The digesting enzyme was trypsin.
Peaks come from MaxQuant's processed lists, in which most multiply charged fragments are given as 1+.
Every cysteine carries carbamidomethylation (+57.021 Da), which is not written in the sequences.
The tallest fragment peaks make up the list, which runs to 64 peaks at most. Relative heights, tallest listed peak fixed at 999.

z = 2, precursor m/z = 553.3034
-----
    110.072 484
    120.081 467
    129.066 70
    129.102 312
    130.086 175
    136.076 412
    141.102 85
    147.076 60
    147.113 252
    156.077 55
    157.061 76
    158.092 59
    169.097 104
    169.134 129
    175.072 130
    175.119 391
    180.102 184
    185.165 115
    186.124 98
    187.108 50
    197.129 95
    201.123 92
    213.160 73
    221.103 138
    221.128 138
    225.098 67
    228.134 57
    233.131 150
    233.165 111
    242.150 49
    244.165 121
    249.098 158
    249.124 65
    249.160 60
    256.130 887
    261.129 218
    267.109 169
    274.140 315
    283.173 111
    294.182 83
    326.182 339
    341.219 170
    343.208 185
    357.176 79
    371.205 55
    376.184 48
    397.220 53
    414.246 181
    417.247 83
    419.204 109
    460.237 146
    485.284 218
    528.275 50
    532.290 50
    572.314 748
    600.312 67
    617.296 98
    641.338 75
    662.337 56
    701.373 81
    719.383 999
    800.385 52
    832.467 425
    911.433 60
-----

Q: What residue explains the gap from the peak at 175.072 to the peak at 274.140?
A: Observed difference: 99.068. Matching residue: valine (V). Residue mass: 99.068.

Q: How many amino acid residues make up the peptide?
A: The peptide is 11 residues long.

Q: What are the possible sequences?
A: SSVLFSAAPAR [99%]

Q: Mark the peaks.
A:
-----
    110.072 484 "?"
    120.081 467 "immonium F"
    129.066 70 "?"
    129.102 312 "?"
    130.086 175 "?"
    136.076 412 "?"
    141.102 85 "internal AP-CO"
    147.076 60 "a2+"
    147.113 252 "?"
    156.077 55 "?"
    157.061 76 "b2-H2O+"
    158.092 59 "y1-NH3+"
    169.097 104 "internal AP"
    169.134 129 "?"
    175.072 130 "b2+"
    175.119 391 "y1+"
    180.102 184 "?"
    185.165 115 "internal VL-CO"
    186.124 98 "?"
    187.108 50 "internal SV"
    197.129 95 "?"
    201.123 92 "?"
    213.160 73 "internal VL"
    221.103 138 "?"
    221.128 138 "?"
    225.098 67 "?"
    228.134 57 "?"
    233.131 150 "?"
    233.165 111 "?"
    242.150 49 "?"
    244.165 121 "?"
    249.098 158 "?"
    249.124 65 "?"
    249.160 60 "?"
    256.130 887 "b3-H2O+"
    261.129 218 "?"
    267.109 169 "?"
    274.140 315 "b3+"
    283.173 111 "?"
    294.182 83 "?"
    326.182 339 "y3-NH3+"
    341.219 170 "?"
    343.208 185 "y3+"
    357.176 79 "?"
    371.205 55 "?"
    376.184 48 "?"
    397.220 53 "y4-NH3+"
    414.246 181 "y4+"
    417.247 83 "?"
    419.204 109 "?"
    460.237 146 "?"
    485.284 218 "y5+"
    528.275 50 "?"
    532.290 50 "?"
    572.314 748 "y6+"
    600.312 67 "?"
    617.296 98 "?"
    641.338 75 "?"
    662.337 56 "?"
    701.373 81 "y7-H2O+"
    719.383 999 "y7+"
    800.385 52 "?"
    832.467 425 "y8+"
    911.433 60 "?"
-----

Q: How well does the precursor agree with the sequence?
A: The calculated m/z comes out at 553.3037, for an error of -0.5 ppm.

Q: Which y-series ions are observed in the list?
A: y1, y3, y4, y5, y6, y7 and y8.

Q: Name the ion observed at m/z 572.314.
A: m/z 572.314, ion y6+, the last 6 residues (SAAPAR), charge 1+.